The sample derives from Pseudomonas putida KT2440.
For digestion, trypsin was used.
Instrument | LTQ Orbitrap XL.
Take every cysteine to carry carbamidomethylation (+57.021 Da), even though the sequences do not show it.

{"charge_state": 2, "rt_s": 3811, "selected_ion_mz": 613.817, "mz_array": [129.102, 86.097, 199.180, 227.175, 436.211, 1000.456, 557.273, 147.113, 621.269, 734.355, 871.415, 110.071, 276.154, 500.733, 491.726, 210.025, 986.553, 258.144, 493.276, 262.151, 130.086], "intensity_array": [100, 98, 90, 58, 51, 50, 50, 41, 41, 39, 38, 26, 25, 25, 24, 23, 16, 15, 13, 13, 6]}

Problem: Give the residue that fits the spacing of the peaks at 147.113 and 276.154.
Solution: Gap: 129.041 | Match: glutamate (E) | Residue mass: 129.043

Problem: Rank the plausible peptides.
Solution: ILEHLTDEEK
Match confidence: 0.85
Other possibilities: anything else [0.15]

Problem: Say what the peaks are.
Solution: 86.097 is immonium L/I; 110.071 is immonium H; 129.102 is y_1-H2O+; 130.086 is y_1-NH3+; 147.113 is y_1+; 199.180 is a_2+; 227.175 is b_2+; 258.144 is y_2-H2O+; 276.154 is y_2+; 436.211 is y_7++; 491.726 is y_8-H2O++; 493.276 is b_4+; 500.733 is y_8++; 557.273 is y_9++; 621.269 is y_5+; 734.355 is y_6+; 871.415 is y_7+; 1000.456 is y_8+